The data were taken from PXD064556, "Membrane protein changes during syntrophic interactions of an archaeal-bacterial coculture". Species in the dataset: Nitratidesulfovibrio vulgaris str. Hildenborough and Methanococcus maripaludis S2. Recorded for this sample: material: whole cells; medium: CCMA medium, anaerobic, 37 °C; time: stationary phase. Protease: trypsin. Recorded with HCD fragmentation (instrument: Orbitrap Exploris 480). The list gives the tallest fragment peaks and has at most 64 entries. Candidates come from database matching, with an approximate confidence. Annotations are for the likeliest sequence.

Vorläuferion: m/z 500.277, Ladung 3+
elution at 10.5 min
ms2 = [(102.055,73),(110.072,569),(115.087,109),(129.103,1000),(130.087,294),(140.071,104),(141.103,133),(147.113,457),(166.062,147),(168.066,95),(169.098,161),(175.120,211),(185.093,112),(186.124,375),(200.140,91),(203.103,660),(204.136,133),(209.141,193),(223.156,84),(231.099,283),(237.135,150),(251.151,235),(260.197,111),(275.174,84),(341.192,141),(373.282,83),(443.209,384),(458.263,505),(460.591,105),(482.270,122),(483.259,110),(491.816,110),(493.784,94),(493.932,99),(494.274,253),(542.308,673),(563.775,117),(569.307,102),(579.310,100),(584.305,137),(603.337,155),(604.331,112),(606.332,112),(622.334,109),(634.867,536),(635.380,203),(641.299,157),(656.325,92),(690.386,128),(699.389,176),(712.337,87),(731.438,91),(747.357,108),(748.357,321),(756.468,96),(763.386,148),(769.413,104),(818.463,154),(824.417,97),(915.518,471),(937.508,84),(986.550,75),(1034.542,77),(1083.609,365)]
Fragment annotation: 147.113 y1, 260.197 y2, 373.282 y3, 603.337 y5, 731.438 y6, 818.463 y7, 915.518 y8, 458.263 y8²⁺, 986.550 y9, 493.784 y9²⁺, 1083.609 y10, 542.308 y10²⁺, 634.867 y12²⁺, 699.389 y13²⁺, 231.099 b2, 584.305 b6, 563.775 b11²⁺, 129.103 y1-H2O, 130.087 y1-NH3, 690.386 y13-H2O²⁺, 203.103 a2, 494.274 p-H2O³⁺, 141.103 int PA-CO, 169.098 int PA, 185.093 int PS, 186.124 int GK, 656.325 int PSKDDI, 102.055 imm(E)
Top candidate: TEGKPAPSKDDILK 99%
Modifications: none | Cleavages seen: 11 of 13 | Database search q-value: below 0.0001 | Protein match: TonB protein, putative (DVU_3101, Q726K6) | Observed mass: 1497.809 Da